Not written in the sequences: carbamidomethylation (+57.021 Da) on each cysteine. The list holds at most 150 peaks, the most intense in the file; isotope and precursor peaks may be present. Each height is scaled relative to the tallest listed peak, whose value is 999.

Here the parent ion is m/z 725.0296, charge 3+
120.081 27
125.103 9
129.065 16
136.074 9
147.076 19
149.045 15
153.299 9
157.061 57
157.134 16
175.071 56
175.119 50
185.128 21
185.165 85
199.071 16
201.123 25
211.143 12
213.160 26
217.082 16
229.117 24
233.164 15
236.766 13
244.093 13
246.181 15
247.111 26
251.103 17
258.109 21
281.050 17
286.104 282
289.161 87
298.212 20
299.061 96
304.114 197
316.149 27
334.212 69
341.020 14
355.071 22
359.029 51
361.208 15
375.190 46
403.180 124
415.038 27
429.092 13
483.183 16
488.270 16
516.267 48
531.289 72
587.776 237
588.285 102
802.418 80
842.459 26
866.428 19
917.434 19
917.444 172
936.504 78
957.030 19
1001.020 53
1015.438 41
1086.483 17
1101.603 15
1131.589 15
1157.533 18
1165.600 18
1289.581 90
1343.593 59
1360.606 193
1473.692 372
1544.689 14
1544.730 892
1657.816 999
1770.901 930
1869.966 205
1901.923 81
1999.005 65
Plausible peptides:
#1 SSEVLLALADAADDRDLENR 0.99
Mods: none; Chemical formula: C89H149N27O36; Error: +0.5 ppm; Intensity explained: 85%; Source protein: U5 small nuclear ribonucleoprotein 200 kDa helicase (LOC113505650, A0A7E5WTU0); Organism: Trichoplusia ni; Order taken from the database: A11-D13, R15-D16, L17-E18
Annotated peaks: 147.08 a2; 157.06 b2-H2O; 157.13 int LA-CO; 175.07 b2; 175.12 y1; 185.13 int LA; 185.17 int VL-CO; 199.07 int SE-H2O; 201.12 int EV-CO; 213.16 int VL; 217.08 int SE; 229.12 int EV; 244.09 int EN; 258.11 int ADA; 286.10 b3-H2O; 289.16 y2; 298.21 int LLA; 304.11 b3; 316.15 int SEV; 375.19 a4; 403.18 b4; 488.27 a5; 516.27 b5; 531.29 y4; 587.78 y10^2+; 802.42 y6; 917.44 y7; 1015.44 y8-NH3; 1086.48 y9-NH3; 1289.58 y11; 1343.59 y12-NH3; 1360.61 y12; 1473.69 y13; 1544.73 y14; 1657.82 y15; 1770.90 y16; 1869.97 y17; 1999.01 y18

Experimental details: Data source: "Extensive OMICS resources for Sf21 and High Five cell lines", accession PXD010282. Species in the dataset: Spodoptera frugiperda and Trichoplusia ni. The proteins underwent trypsin digestion. Processing: isotope clusters collapsed and converted to charge 1; other peaks left as measured.